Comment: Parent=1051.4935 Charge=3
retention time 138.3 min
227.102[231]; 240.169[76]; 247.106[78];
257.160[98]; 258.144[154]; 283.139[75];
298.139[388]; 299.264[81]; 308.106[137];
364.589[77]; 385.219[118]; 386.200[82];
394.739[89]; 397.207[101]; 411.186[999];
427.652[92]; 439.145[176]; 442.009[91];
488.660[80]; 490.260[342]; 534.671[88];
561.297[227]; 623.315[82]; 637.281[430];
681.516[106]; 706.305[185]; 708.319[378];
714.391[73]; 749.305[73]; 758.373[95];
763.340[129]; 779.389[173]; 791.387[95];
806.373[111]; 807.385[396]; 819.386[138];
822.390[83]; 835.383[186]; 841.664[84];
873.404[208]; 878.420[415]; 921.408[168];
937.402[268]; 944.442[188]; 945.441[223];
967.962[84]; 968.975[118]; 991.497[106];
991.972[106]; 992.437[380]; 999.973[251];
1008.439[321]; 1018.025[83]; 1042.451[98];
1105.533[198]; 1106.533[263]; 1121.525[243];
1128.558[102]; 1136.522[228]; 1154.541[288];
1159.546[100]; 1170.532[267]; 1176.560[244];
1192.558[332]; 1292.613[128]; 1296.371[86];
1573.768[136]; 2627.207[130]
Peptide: YTAPAVC[+57.0215]FMIPPTDPEAVAIADNM[+15.9949]ASQQK
Estimated confidence: 0.70
Other candidates: YTAPAVC[+57.0215]FM[+15.9949]IPPTDPEAVAIADNMASQQK, 0.15
Same sequence; the site is what is uncertain.
Protein: Periplakin (PPL, A0A671V0I1); Position in protein: 439-467; Measured neutral mass: 3151.459 Da
Marked peaks (top candidate): 247.11 is b2-H2O, 257.16 is y2-H2O, 258.14 is y2-NH3, 298.14 is internal-PEA, 385.22 is y3-H2O, 386.20 is y3-NH3, 397.21 is internal-PEAV, 411.19 is internal-PPTD, 439.15 is internal-C[+57.0215]FM, 490.26 is y4, 561.30 is y5, 637.28 is internal-PPTDPE, 706.31 is internal-PAVC[+57.0215]FM, 758.37 is y7-CH4SO, 763.34 is b7, 873.40 is y8-CH4SO, 937.40 is y8, 944.44 is y9-CH4SO, 945.44 is y9-CH4SO+i, 999.97 is y19²⁺, 1008.44 is y9, 1121.53 is y10, 1128.56 is y11-CH4SO, 1136.52 is b10-H2O, 1154.54 is b10, 1192.56 is y11

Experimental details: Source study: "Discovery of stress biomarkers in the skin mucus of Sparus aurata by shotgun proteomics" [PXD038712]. The sample material stems from Sparus aurata. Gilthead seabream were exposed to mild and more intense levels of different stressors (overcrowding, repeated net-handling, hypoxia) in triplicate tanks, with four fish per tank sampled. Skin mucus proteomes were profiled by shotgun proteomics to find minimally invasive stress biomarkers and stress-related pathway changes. Sample conditions: material: skin mucus; treatment: hypoxia. Proteolytic enzyme: trypsin. The instrument used was Q Exactive.